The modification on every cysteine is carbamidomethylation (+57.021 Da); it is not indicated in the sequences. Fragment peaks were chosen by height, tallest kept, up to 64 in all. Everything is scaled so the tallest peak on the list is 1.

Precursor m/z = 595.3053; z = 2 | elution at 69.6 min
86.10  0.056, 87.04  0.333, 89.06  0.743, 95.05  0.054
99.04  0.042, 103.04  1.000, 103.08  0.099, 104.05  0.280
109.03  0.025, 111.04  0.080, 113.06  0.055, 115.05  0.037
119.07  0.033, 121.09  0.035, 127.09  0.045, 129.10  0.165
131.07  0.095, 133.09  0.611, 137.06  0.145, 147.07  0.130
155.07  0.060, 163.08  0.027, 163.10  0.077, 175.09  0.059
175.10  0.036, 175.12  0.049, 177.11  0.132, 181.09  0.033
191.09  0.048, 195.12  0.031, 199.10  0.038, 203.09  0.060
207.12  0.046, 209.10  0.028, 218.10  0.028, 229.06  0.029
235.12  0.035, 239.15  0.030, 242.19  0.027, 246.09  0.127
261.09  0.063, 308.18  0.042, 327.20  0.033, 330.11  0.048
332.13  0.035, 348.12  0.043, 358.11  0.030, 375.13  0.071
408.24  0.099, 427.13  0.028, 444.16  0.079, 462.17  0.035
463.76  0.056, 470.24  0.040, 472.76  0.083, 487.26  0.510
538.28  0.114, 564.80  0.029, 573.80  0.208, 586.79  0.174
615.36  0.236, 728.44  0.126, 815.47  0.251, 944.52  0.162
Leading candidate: [Carbamyl]-AMESLKPNTR
ID confidence: 80%
Lower-ranked matches: none
Matched peaks: 86.10 [imm L/I] | 104.05 [imm M] | 115.05 [b1] | 175.12 [y1] | 218.10 [a2] | 246.09 [b2] | 308.18 [y5^2] | 330.11 [int(MES-H2O)] | 348.12 [int(MES)] | 375.13 [b3] | 408.24 [y7^2] | 444.16 [b4-H2O] | 462.17 [b4] | 463.76 [y8-H2O^2] | 470.24 [y4-NH3] | 472.76 [y8^2] | 487.26 [y4] | 538.28 [y9^2] | 586.79 [parent-NH3^2] | 615.36 [y5] | 728.44 [y6] | 815.47 [y7] | 944.52 [y8]

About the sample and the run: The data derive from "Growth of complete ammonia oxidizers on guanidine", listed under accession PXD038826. Organism(s): Candidatus Nitrospira inopinata. Proteins were digested with trypsin. Instrument and fragmentation method: Q Exactive HF, HCD.